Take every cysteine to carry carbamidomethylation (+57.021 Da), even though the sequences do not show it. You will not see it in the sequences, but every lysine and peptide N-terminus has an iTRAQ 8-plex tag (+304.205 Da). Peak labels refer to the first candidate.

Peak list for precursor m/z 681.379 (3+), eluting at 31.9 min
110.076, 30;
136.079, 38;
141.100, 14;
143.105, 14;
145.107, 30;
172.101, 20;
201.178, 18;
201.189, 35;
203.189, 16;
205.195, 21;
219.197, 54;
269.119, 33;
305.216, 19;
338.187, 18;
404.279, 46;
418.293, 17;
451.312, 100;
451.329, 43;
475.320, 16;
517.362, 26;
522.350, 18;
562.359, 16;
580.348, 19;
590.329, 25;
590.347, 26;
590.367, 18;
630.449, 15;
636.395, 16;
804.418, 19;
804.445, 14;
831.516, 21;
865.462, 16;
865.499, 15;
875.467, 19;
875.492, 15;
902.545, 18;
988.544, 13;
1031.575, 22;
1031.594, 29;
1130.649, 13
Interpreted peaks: b1 = 404.279, y1 = 451.312, b2 = 517.362, y2 = 522.350, b3 = 630.449, y3 = 636.395, b6 = 831.516, b7 = 902.545, b8 = 1031.594, b9 = 1130.649
Proposed sequence: VLLGSGAEVFENAK
Chance of being right: 99%
Measured neutral mass: 2041.115 Da; Stretches of unproven order: G4-G6, F10-E11

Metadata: Sample: Arachis hypogaea. The enzyme used for digestion was trypsin. For these measurements the instrument was TripleTOF 5600.